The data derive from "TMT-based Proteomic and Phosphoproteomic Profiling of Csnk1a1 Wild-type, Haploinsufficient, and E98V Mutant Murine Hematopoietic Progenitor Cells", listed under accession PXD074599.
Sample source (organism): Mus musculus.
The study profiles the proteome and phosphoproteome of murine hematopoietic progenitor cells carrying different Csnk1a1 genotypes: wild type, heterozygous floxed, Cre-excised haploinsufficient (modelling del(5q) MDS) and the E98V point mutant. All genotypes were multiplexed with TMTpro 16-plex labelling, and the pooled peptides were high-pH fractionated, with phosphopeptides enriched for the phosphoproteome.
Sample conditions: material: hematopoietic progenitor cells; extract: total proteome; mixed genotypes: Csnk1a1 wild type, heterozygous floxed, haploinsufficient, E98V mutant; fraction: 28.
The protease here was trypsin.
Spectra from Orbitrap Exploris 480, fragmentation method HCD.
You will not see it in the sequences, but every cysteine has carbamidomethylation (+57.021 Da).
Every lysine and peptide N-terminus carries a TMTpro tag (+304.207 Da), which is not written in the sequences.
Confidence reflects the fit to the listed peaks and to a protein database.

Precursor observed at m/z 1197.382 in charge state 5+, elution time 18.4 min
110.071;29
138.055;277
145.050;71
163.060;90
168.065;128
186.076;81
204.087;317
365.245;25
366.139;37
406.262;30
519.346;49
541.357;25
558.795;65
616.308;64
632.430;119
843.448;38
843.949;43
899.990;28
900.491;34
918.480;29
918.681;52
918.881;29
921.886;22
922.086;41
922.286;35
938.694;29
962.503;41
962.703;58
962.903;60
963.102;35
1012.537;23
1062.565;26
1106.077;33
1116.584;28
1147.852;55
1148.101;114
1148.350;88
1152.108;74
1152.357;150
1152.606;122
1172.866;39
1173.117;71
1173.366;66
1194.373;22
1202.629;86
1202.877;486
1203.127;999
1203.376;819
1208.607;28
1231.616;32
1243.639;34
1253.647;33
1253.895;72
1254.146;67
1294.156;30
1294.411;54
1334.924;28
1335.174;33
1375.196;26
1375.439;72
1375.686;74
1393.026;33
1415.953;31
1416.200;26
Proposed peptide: no peptide assigned
Precursor neutral mass: 5981.874 Da